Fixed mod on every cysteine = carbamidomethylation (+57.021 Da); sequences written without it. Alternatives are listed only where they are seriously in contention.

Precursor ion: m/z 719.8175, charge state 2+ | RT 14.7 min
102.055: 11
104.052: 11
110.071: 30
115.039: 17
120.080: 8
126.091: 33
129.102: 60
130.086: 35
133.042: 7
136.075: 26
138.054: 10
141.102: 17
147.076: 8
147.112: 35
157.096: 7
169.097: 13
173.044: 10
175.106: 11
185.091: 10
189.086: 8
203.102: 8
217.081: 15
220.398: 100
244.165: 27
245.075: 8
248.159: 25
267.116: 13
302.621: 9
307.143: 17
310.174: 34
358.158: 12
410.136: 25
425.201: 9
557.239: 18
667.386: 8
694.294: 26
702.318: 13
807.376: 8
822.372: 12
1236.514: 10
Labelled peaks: {"y1": 147.112, "y2": 307.143, "y4": 557.239, "y5": 694.294, "y6": 807.376, "y10": 1236.514, "b2": 203.102, "y1-18": 129.102, "y1-17": 130.086, "b2-18": 185.091, "a2": 175.106, "imm. E": 102.055, "imm. H": 110.071, "imm. C(cam)": 133.042, "imm. Y": 136.075}
Candidate: TTDENAIHSYCK - 0.99
Modifications: only the fixed ones
Elemental formula: C59H91N17O23S
Monoisotopic mass: 1437.6194 Da
Precursor mass error: +0.7 ppm
Bond coverage: 6 of 11
Neutral mass: 1437.620 Da

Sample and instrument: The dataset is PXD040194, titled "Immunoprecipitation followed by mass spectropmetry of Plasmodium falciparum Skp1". Organism(s): Plasmodium falciparum 3D7. Digestion enzyme: trypsin. Tandem mass spectra were obtained on Q Exactive HF by means of HCD fragmentation.